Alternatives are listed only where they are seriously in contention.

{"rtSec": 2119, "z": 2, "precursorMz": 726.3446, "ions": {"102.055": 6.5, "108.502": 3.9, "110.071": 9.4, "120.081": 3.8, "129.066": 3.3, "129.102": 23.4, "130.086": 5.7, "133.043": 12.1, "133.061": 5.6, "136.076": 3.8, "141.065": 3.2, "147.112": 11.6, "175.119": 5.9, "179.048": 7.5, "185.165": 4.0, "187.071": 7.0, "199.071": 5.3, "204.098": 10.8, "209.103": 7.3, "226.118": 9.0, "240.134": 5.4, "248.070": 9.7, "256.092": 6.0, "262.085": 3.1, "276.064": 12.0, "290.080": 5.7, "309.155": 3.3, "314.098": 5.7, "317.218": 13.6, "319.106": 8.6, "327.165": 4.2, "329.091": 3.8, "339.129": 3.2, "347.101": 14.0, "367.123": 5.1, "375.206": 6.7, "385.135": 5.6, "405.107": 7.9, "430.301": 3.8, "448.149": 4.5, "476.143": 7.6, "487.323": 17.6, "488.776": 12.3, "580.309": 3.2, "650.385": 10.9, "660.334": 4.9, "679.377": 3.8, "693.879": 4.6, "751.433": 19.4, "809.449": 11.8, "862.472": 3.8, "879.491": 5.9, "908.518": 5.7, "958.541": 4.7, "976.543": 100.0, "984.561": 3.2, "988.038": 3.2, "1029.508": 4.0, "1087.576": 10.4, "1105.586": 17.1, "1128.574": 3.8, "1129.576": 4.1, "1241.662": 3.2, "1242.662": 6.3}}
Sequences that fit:
#1 AN[Deamidated]C[Carbamidomethyl]EPQTYGIGLK	very strong, 98%
Mods: deamidation on N2 and carbamidomethylation on C3 | Formula: C62H98N16O22S | Theoretical neutral mass: 1450.6762 Da | Bonds covered: 10 of 12 | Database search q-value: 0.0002 | Protein: Electron transfer flavoprotein-ubiquinone oxidoreductase, mitochondrial (ETFDH, Q16134) | Protein positions: 264-276 | Order taken from the database: A1-N2, G11-L12
Assigned peaks: 147.11 y1+ +K; 317.22 y3+ +GL; 430.30 y4+ +I; 487.32 y5+ +G; 650.39 y6+ +Y; 751.43 y7+ +T; 879.49 y8+ +Q; 976.54 y9+ +P; 488.78 y9++; 1105.59 y10+ +E; 187.07 b2+ +AN[Deamidated]; 347.10 b3+ +C[Carbamidomethyl]; 476.14 b4+ +E; 129.10 y1-H2O+; 130.09 y1-NH3+; 862.47 y8-NH3+; 958.54 y9-H2O+; 1087.58 y10-H2O+; 329.09 b3-H2O+; 319.11 a3+; 448.15 a4+; 226.12 internal-PQ; 248.07 internal-N[Deamidated]C[Carbamidomethyl]-CO; 262.09 internal-C[Carbamidomethyl]E-CO; 276.06 internal-N[Deamidated]C[Carbamidomethyl]; 290.08 internal-C[Carbamidomethyl]E; 309.16 internal-PQT-H2O; 327.17 internal-PQT; 405.11 internal-N[Deamidated]C[Carbamidomethyl]E; 660.33 internal-PQTYGI; 102.06 E immonium; 133.04 C(cam) immonium; 136.08 Y immonium

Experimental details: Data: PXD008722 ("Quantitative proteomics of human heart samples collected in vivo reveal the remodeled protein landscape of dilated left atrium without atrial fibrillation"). The sample under study is from Homo sapiens. The proteins underwent trypsin digestion. Mass spectrometer: Q Exactive. Fragmentation method: HCD.